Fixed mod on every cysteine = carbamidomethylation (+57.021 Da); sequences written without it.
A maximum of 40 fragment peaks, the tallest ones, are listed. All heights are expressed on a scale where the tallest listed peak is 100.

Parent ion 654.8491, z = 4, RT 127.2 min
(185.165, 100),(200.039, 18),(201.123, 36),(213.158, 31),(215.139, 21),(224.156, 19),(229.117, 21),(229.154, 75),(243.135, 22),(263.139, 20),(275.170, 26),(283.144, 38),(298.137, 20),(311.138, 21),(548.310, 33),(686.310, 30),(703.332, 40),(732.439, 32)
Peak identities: {"275.170": "y2 +QK", "548.310": "y5 +TAT", "732.439": "y7 +AI", "213.158": "b2 +VI", "703.332": "b6", "686.310": "b6-NH3", "185.165": "a2", "201.123": "internal-TV", "215.139": "internal-IT", "229.117": "internal-VE"}
Leading candidate: VINDNFVIVEGLM[Oxidation]STVHAITATQK, probability 60%
Observed mass: 2615.367 Da

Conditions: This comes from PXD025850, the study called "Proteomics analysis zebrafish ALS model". The sample under study is from Danio rerio. Protease for the digest: trypsin. Mass spectrometer used: Q Exactive.